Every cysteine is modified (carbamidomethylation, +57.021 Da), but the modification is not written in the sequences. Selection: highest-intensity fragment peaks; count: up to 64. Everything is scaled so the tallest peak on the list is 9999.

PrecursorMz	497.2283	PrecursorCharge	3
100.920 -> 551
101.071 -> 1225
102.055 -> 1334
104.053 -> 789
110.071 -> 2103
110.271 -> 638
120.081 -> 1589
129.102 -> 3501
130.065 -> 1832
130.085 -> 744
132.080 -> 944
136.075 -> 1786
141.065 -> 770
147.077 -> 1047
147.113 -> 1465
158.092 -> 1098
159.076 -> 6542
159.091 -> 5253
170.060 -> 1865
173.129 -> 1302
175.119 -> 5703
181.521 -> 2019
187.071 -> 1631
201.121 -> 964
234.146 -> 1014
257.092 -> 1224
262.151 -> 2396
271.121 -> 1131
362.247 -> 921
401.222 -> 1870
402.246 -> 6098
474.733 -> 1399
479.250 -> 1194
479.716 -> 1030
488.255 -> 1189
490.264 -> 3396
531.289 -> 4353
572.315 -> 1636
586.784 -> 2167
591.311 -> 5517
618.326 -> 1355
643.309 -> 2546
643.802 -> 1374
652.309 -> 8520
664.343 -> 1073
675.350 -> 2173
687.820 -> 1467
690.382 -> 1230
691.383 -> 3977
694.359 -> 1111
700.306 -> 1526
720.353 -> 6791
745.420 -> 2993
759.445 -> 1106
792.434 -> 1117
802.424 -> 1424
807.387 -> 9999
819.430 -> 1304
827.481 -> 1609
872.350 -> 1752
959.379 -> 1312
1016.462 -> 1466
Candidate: DAMRPEDGSEGGIR
Confidence in the match: 0.99
Modifications: none; Matched intensity: 38%; Bond coverage: 10 of 13; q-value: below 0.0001; Protein: aspartate--tRNA ligase (TGME49_202530, S8F9A0); Position in protein: 428-441
Annotation: E immonium = 102.055, M immonium = 104.053, y1-NH3 = 158.092, a2 = 159.076, y1 = 175.119, b2 = 187.071, y4 = 402.246, y5 = 531.289, y11++ = 586.784, y6 = 618.326, y12-H2O++ = 643.309, y12-NH3++ = 643.802, y12++ = 652.309, y7 = 675.350, y13++ = 687.820, b6 = 700.306, b8 = 872.350, b9 = 959.379, y10 = 1016.462

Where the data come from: Organism of origin: Toxoplasma gondii ME49. Recorded for this sample: strain: ME49; extract: in-gel tryptic digest. Protein digestion was performed with trypsin. Spectra were acquired on Orbitrap Eclipse.